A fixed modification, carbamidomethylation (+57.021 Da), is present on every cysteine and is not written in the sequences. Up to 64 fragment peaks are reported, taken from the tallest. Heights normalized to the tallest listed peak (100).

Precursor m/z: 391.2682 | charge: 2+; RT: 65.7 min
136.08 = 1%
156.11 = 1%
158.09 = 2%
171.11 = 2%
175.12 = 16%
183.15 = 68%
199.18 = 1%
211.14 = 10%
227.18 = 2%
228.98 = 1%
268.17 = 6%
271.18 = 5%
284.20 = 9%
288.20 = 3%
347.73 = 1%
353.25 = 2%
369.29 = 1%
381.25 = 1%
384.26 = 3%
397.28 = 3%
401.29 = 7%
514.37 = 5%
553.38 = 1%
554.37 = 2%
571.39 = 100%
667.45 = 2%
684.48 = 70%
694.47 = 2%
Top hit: PLGLLLR
Estimated probability: 0.99
Modified residues: none
Mass error: -0.4 ppm
Explained intensity: 97%
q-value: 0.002
Neutral mass: 780.522 Da
Ion assignments: y1-NH3 158.09; internal-LG 171.11; y1 175.12; a2 183.15; internal-LL-CO 199.18; b2 211.14; internal-LL 227.18; b3 268.17; y2-NH3 271.18; internal-LGL 284.20; y2 288.20; a4 353.25; b4 381.25; y3-NH3 384.26; internal-LGLL 397.28; y3 401.29; y4 514.37; y5-NH3 554.37; y5 571.39; y6-NH3 667.45; y6 684.48

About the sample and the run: Digestion of the proteins employed trypsin. Setup: Orbitrap Exploris 480, HCD.